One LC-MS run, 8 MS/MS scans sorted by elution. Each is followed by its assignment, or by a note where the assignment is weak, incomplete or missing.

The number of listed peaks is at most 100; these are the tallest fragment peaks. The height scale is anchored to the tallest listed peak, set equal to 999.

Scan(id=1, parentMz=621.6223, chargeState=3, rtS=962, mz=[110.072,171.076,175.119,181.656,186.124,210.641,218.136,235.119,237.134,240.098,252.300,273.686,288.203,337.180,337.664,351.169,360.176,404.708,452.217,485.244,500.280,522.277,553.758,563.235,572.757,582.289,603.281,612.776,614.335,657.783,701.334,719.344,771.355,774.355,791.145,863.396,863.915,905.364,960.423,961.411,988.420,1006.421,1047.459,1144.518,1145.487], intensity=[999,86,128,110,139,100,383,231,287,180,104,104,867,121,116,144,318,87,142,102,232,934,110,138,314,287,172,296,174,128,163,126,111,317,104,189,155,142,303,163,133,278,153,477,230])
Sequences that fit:
1) HPSK[Carbamidomethyl]PDPSGEC[Carbamidomethyl]NPDLR [0.40]
2) HPSKPD[Carbamidomethyl]PSGEC[Carbamidomethyl]NPDLR [0.35]
The peaks do not settle the modification site.
Explained peaks (best match): 110.072: imm(H); 175.119: y1; 235.119: b2; 288.203: y2; 351.169: b6-18^2; 360.176: b6^2; 452.217: b8^2; 500.280: y4; 572.757: y10^2; 582.289: int. PSK[Carbamidomethyl]PD; 614.335: y5; 701.334: b6-18; 719.344: b6; 771.355: y13^2; 774.355: y6; 863.396: y15^2; 960.423: y8; 1047.459: y9; 1144.518: y10

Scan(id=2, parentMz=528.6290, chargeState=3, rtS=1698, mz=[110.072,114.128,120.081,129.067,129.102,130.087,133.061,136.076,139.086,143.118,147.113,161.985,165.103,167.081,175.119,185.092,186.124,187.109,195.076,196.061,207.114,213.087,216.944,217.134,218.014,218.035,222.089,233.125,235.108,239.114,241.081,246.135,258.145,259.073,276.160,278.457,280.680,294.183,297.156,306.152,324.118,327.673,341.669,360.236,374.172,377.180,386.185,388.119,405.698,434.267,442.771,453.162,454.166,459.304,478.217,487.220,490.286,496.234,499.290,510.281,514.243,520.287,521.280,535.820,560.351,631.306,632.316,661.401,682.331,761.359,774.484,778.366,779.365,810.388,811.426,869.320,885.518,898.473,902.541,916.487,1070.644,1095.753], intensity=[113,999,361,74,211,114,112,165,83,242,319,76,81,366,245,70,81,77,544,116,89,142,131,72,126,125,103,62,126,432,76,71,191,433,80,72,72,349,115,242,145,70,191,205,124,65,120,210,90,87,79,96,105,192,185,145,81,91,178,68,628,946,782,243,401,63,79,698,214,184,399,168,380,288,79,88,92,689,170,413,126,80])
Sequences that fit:
1) THFQPAQLTTVGKR [0.99]
Explained peaks: 110.072: imm(H); 120.081: imm(F); 175.119: y1; 239.114: b2; 258.145: int. TVG; 280.680: y5^2; 297.156: int. QPA; 306.152: b5^2; 341.669: b6^2; 360.236: y3; 386.185: b3; 405.698: b7^2; 442.771: y8-18^2; 459.304: y4; 496.234: b4-18; 514.243: b4; 535.820: y10^2; 560.351: y5; 661.401: y6; 682.331: b6; 774.484: y7; 810.388: b7; 885.518: y8-17; 902.541: y8; 1070.644: y10

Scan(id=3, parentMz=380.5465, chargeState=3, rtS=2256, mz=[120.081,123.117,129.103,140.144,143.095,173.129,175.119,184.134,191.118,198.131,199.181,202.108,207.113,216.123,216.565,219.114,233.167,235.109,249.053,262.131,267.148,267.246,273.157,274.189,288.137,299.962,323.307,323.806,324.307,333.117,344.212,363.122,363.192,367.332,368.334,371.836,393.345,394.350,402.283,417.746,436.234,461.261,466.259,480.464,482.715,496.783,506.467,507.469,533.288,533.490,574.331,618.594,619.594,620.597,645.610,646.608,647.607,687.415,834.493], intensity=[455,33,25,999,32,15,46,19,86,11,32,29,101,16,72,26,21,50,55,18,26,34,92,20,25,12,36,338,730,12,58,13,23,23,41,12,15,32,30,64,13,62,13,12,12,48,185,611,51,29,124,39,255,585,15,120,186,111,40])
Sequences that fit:
1) FASFID[Carbamidomethyl]KVR [0.70]
2) FASFIDK[Carbamidomethyl]VR [0.05]
The peaks do not settle the modification site.
Explained peaks (best match): 120.081: imm(F); 175.119: y1; 191.118: a2; 219.114: b2; 274.189: y2; 288.137: b3-18; 344.212: y5^2; 402.283: y3; 417.746: y6^2; 461.261: y7^2; 496.783: y8^2; 574.331: y4; 687.415: y5; 834.493: y6

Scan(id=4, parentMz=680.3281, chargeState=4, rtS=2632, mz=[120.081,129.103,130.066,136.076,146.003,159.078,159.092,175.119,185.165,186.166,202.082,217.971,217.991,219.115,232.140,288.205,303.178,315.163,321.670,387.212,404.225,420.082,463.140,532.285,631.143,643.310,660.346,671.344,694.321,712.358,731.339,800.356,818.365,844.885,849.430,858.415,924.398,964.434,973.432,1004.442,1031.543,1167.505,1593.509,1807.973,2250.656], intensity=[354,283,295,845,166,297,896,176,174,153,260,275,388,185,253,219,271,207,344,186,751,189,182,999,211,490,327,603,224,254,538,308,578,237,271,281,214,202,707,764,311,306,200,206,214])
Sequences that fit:
1) [Carbamidomethyl]-SRTEAESWYQTKYEELQQTAGR [0.35]
2) SRTEAE[Carbamidomethyl]SWYQTKYEELQQTAGR [0.20]
3) SRTE[Carbamidomethyl]AESWYQTKYEELQQTAGR [0.15]
The peaks do not settle the modification site.
Explained peaks (best match): 136.076: imm(Y); 159.092: imm(W); 175.119: y1; 232.140: y2; 303.178: y3; 321.670: y6-18^2; 404.225: y4; 532.285: y5; 643.310: y6-17; 660.346: y6; 712.358: y12^2; 731.339: b6; 800.356: b7-18; 818.365: b7; 964.434: b15-18^2; 973.432: b15^2; 1004.442: b8; 1167.505: b9

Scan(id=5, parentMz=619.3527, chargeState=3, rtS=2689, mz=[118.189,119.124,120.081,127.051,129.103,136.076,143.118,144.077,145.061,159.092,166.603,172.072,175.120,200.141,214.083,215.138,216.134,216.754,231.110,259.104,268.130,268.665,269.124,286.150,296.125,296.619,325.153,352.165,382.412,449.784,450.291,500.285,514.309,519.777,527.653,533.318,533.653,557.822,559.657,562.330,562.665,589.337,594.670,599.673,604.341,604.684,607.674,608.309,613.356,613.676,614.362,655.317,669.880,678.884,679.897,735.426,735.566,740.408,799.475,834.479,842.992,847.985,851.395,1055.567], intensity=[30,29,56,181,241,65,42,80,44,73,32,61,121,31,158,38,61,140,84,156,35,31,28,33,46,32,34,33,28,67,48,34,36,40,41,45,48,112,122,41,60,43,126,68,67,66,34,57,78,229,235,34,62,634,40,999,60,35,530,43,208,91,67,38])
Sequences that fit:
1) [Carbamidomethyl]-NSKIEISELNRVIQR [0.75]
Explained peaks: 144.077: a1; 172.072: b1; 175.120: y1; 216.134: int. SK; 231.110: a2; 259.104: b2; 286.150: y2-17; 449.784: y7^2; 500.285: b4; 514.309: y8^2; 533.318: y13^3; 533.653: y13^3 13C; 557.822: y9^2; 562.330: y14^3; 562.665: y14^3 13C; 613.676: prec-17^3; 614.362: y10^2; 669.880: y11-18^2; 678.884: y11^2; 735.426: y12^2; 799.475: y13^2; 834.479: y14-17^2; 842.992: y14^2

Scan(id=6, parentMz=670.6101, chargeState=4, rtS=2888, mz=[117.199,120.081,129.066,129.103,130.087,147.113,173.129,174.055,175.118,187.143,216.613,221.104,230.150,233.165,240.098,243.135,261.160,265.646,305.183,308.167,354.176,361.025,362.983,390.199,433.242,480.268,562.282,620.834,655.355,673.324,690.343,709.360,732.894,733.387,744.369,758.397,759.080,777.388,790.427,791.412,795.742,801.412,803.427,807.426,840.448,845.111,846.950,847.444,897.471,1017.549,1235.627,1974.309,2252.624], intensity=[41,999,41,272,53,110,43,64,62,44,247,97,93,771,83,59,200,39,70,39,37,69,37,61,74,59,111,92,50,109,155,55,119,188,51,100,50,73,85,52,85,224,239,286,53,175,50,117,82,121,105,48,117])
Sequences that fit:
1) FLEQQNKVLDTKW[Dioxidation]TLLQEQGTK [0.85]
Explained peaks: 120.081: imm(F); 129.103: y1-18; 130.087: y1-17; 147.113: y1; 230.150: y2-18; 233.165: a2; 243.135: int. LE; 261.160: b2; 305.183: y3; 390.199: b3; 433.242: y4; 562.282: y5; 673.324: y6-17; 690.343: y6; 732.894: y12^2; 803.427: y7; 845.111: b21^3; 846.950: y14^2; 1017.549: y9; 1235.627: y10

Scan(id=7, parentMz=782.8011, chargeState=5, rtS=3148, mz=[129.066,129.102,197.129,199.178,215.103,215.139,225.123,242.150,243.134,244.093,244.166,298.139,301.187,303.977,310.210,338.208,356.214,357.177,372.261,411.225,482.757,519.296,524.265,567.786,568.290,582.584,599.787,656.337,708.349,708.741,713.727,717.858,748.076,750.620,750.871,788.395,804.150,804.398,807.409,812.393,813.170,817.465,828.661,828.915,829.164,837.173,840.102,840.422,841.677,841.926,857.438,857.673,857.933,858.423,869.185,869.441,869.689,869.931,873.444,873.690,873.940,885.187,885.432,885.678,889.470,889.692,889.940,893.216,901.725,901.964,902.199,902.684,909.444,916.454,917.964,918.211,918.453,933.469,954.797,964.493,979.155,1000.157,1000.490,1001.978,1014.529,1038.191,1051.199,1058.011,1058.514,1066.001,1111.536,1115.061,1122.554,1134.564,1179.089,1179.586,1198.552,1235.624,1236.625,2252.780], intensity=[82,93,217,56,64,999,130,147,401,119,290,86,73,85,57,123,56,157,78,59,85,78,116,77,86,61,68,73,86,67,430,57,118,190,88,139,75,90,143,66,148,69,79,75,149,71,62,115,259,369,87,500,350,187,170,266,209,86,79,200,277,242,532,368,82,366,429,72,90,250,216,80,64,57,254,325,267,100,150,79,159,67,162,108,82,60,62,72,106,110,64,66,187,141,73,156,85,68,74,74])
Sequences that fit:
1) EIIQDVTLHDLDVANARPQGGQDILSMM[Dioxidation]GQLM[Oxidation]KPK [0.30]
Explained peaks: 129.102: y1-18; 215.139: a2; 225.123: b2-18; 243.134: b2; 244.166: y2; 338.208: b3-18; 356.214: b3; 372.261: y3; 519.296: y4; 567.786: y10-64^2; 568.290: y10-64^2 13C; 599.787: y10^2; 656.337: y11^2; 817.465: y7; 840.102: y23^3; 1000.157: y27^3; 1000.490: y27^3 13C; 1111.536: y9; 1134.564: y10-64; 1198.552: y10

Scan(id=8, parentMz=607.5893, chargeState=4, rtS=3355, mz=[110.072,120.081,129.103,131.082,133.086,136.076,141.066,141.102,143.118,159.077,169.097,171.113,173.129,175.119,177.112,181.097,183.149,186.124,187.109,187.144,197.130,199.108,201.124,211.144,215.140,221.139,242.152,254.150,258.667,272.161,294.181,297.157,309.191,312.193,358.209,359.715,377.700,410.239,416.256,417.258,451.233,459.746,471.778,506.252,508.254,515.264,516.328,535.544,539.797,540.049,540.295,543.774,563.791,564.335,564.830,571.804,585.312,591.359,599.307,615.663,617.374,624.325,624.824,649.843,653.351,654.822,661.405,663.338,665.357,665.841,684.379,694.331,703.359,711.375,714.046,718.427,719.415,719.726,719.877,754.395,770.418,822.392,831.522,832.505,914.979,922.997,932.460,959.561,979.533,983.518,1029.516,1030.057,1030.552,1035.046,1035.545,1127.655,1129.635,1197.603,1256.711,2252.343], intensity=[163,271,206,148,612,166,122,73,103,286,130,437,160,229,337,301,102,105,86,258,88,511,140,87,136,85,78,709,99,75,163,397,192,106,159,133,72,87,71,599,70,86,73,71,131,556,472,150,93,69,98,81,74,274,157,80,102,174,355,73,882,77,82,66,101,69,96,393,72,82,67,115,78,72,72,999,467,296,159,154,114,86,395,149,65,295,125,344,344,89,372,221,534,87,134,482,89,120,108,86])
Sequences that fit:
1) ASLPTLGFTHFQPAQLTTVGK[Carbamidomethyl]R [0.75]
Explained peaks: 110.072: imm(H); 120.081: imm(F); 131.082: a2; 141.066: b2-18; 159.077: b2; 175.119: y1; 254.150: b3-18; 258.667: y4^2; 272.161: b3; 294.181: int. LPT-18; 297.157: int. QPA; 309.191: y5^2; 312.193: int. LPT; 359.715: y6^2; 410.239: int. PAQL; 416.256: y7^2; 417.258: y3; 471.778: y8-17^2; 516.328: y4; 539.797: y19^4; 540.049: y19^4 13C; 540.295: y19^4 13C2; 564.335: y10^2; 615.663: y16^3; 617.374: y5; 653.351: y17^3; 718.427: y6; 770.418: y13^2; 922.997: y16^2; 959.561: y8; 979.533: y17^2; 1030.057: y18^2; 1030.552: y18^2 13C; 1127.655: y10

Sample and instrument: Organism of origin: Homo sapiens. The digest was prepared with trypsin. Spectra from Q Exactive, fragmentation method HCD.